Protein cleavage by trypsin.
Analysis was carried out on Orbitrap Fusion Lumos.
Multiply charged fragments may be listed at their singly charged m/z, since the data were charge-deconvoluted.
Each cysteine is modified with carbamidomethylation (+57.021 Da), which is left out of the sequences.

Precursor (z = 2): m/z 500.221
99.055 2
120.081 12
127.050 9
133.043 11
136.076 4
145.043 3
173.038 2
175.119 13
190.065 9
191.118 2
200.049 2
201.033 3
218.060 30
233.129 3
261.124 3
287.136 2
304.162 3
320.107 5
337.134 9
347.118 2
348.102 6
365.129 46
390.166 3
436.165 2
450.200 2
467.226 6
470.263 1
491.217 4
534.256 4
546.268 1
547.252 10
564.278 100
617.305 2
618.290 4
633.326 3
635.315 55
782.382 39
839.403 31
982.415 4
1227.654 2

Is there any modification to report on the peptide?
Modifications to report: none.

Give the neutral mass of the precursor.
The expression (m/z − 1.00728) × 2 evaluates to 998.427 Da.

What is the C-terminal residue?
Arginine, i.e. R.

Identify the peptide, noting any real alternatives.
CGFAPYER
Conf.: 99%

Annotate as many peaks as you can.
175.12: y1
304.16: y2
467.23: y3
564.28: y4
635.32: y5
782.38: y6
839.40: y7
218.06: b2
365.13: b3
436.17: b4
287.14: y2-NH3
450.20: y3-NH3
546.27: y4-H2O
547.25: y4-NH3
617.31: y5-H2O
618.29: y5-NH3
200.05: b2-H2O
347.12: b3-H2O
133.04: a1
190.07: a2
337.13: a3
491.22: precursor-H2O^2
233.13: internal-PY-CO
261.12: internal-PY
390.17: internal-PYE
120.08: Imm-F
136.08: Imm-Y